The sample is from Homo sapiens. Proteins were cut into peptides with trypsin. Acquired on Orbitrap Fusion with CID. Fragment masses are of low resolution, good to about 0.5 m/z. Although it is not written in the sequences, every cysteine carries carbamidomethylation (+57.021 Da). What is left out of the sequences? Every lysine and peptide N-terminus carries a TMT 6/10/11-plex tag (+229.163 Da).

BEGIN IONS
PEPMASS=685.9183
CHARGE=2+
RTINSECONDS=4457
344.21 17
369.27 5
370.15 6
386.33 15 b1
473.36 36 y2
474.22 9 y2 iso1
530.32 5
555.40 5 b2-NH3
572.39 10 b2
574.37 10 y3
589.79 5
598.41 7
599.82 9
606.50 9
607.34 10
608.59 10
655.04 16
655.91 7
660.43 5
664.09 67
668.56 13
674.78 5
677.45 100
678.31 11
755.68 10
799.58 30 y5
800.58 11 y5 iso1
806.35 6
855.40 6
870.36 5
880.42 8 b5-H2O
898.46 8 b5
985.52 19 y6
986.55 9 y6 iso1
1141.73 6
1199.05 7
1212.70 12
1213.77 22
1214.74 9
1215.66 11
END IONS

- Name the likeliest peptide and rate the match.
    RWPQTPK (0.95)

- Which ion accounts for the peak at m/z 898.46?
  At m/z 898.46: b5, corresponding to the first 5 residues (RWPQT), charge 1+.

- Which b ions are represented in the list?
  b1, b2 and b5.

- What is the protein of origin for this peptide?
  Proliferation marker protein Ki-67 (MKI67, P46013), residues 2301 to 2307.